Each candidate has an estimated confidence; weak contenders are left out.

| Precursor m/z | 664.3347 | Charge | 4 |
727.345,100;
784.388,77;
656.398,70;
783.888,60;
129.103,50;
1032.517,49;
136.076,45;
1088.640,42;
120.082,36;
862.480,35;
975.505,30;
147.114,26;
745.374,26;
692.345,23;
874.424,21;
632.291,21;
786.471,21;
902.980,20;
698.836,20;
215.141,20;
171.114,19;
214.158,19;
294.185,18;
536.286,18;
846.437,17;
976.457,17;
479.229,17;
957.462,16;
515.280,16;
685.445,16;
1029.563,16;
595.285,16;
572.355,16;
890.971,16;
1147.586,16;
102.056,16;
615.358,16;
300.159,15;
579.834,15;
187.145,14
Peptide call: SKDATELETLLGSYNPDKPDWFK
Reliability: 99%
Mods: none | Share of listed intensity explained: 63% | Cleavages seen: 11 of 22 | Measured neutral mass: 2653.310 Da
Marked peaks:
727.345,100 (y12(2+));
784.388,77 (y13(2+) 13C);
656.398,70 (?);
783.888,60 (y13(2+));
129.103,50 (y1-18);
1032.517,49 (y8);
136.076,45 (immonium Y);
1088.640,42 (?);
120.082,36 (immonium F);
862.480,35 (?);
975.505,30 (?);
147.114,26 (y1);
745.374,26 (b7);
692.345,23 (y5);
874.424,21 (b8);
632.291,21 (b6);
786.471,21 (?);
902.980,20 (?);
698.836,20 (y11(2+));
215.141,20 (int. TL);
171.114,19 (int. LG);
214.158,19 (?);
294.185,18 (y2);
536.286,18 (?);
846.437,17 (?);
976.457,17 (?);
479.229,17 (b9-18(2+));
957.462,16 (b9-18);
515.280,16 (?);
685.445,16 (?);
1029.563,16 (?);
595.285,16 (y4);
572.355,16 (?);
890.971,16 (y15(2+));
1147.586,16 (?);
102.056,16 (immonium E);
615.358,16 (?);
300.159,15 (?);
579.834,15 (?);
187.145,14 (int. TL-28)

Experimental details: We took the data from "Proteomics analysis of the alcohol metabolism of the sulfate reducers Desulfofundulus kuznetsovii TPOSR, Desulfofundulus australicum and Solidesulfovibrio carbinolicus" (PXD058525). Sample conditions: material: cells; genotype: wild type; treatment: electron donor: methanol; dose: 20 mM; medium: sulfate basal medium with cobalt and vitamin B12; time: mid-exponential phase. Proteins were proteolysed with trypsin. How were the spectra acquired? On Orbitrap Exploris 480, using HCD.